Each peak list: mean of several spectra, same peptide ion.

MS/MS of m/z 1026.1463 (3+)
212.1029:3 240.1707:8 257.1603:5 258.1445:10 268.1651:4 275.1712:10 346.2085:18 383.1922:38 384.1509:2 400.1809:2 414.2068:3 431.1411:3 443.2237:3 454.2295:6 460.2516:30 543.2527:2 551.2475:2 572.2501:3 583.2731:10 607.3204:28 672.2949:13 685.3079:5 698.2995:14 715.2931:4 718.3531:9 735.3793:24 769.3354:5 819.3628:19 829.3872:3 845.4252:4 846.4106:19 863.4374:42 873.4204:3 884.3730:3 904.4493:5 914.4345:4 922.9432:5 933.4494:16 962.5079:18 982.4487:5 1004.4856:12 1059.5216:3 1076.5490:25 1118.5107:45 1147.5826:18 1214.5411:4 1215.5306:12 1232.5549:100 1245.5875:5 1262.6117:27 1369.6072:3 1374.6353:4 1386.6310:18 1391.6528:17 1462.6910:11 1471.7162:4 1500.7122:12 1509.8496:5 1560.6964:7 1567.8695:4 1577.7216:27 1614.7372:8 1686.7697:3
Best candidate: DAAREEFLADNPGIDAEDANVQQFNAQK (very strong)
Modifications: none | Chemical formula: C130H198N38O49 | Calculated monoisotopic mass: 3075.4170 Da | Backbone bonds with an ion: 20 of 27 | From protein: Acidic protein MsyB (msyB, P25738) | Taxon: Escherichia coli | Order not fixed by the main ion series: D1-R4, L8-D10, P12-G13, Q27-K28
Peak identities:
y2+	275.1712
y3+	346.2085
y4+	460.2516
y5+	607.3204
y6+	735.3793
y7+	863.4374
y8+	962.5079
y9+	1076.5490
y10+	1147.5826
y11+	1262.6117
y12+	1391.6528
y13+	1462.6910
y14+	1577.7216
y17++	922.9432
b4+	414.2068
b5+	543.2527
b6+	672.2949
b7+	819.3628
b10+	1118.5107
b11+	1232.5549
b13+	1386.6310
b15+	1614.7372
y2-H2O+	257.1603
y2-NH3+	258.1445
y4-NH3+	443.2237
y6-NH3+	718.3531
y7-NH3+	846.4106
y9-NH3+	1059.5216
y11-NH3+	1245.5875
y12-NH3+	1374.6353
y14-NH3+	1560.6964
b8-H2O+	914.4345
b10-NH3++	551.2475
b11-H2O+	1214.5411
b11-NH3+	1215.5306
b13-NH3+	1369.6072
b13-NH3++	685.3079
internal NP	212.1029
internal PGI	268.1651
internal PGID	383.1922
internal DNPG	384.1509
internal DANV	400.1809
internal DAED	431.1411
internal PGIDA	454.2295
internal PGIDAE	583.2731

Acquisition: Taxon: Escherichia coli. The fragmentation method was HCD.